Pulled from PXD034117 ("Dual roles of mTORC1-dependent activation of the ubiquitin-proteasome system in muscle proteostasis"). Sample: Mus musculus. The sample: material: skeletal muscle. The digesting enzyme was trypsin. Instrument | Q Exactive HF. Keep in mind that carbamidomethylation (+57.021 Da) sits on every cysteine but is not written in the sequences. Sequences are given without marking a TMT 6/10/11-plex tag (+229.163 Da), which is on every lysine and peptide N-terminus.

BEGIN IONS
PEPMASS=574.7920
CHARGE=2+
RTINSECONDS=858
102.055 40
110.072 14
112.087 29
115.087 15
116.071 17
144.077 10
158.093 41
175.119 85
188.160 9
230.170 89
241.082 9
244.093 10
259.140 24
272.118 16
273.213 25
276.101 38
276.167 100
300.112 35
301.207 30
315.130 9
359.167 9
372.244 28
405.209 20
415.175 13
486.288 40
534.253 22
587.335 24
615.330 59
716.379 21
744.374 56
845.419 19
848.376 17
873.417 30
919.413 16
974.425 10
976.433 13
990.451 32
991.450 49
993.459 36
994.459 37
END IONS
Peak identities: 102.055 [imm E], 112.087 [imm R-NH3], 158.093 [y1-NH3], 175.119 [y1], 230.170 [intact tag], 244.093 [int(NE)], 259.140 [y2-NH3], 273.213 [a1], 276.167 [y2], 301.207 [b1], 315.130 [int(ANE)], 372.244 [b2], 405.209 [y3], 486.288 [b3], 534.253 [y4], 587.335 [a4], 615.330 [b4], 716.379 [a5], 744.374 [b5], 845.419 [a6], 848.376 [y7], 873.417 [b6]
Best match: AANEEETR [0.99]
Modifications: only the fixed ones
Monoisotopic mass: 1147.5672 Da
Precursor mass error: +1.9 ppm
Intensity explained: 68%
Bond coverage: 7 of 7
From protein: Protein diaphanous homolog 2 (Diaph2, O70566)
Measured neutral mass: 1147.569 Da
Order not fixed by the main ion series: none